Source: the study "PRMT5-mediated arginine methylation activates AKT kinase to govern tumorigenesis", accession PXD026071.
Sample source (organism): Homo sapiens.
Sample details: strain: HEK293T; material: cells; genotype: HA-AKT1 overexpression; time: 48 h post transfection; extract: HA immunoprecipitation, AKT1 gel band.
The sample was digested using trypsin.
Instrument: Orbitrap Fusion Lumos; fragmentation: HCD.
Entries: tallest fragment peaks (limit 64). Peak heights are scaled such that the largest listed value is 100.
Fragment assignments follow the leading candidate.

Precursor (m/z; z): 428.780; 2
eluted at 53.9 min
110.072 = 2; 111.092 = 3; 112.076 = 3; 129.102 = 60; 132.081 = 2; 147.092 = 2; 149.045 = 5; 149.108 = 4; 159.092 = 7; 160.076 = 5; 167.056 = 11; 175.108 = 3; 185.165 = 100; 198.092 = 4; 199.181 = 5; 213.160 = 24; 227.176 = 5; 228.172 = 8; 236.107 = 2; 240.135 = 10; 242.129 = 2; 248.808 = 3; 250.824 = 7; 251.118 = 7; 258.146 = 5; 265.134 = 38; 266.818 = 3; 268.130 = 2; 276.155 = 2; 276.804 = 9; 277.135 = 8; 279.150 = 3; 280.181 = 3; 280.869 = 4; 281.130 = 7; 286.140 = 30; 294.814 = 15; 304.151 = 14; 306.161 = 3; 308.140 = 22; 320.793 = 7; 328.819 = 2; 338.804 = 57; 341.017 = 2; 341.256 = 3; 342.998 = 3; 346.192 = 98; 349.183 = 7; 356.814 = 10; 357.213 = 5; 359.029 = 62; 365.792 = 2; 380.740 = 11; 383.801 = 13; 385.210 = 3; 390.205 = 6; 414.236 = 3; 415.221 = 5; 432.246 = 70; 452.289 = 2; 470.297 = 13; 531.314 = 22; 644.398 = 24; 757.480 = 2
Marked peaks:
| m/z | ion |
|---|---|
| 276.16 | y2 |
| 432.25 | y3 |
| 531.31 | y4 |
| 644.40 | y5 |
| 757.48 | y6 |
| 213.16 | b2 |
| 129.10 | y1-H2O |
| 258.15 | y2-H2O |
| 414.24 | y3-H2O |
| 415.22 | y3-NH3 |
| 185.17 | a2 |
| 385.21 | int. VK[+27.9949]E |
Ranked matches:
* VILVK[+27.9949]EK, probability 55%
* VILVKEK[+27.9949], probability 35%
Same sequence; the site is what is uncertain.
From protein: RAC-alpha serine/threonine-protein kinase (AKT1, P31749)
Location: 164-170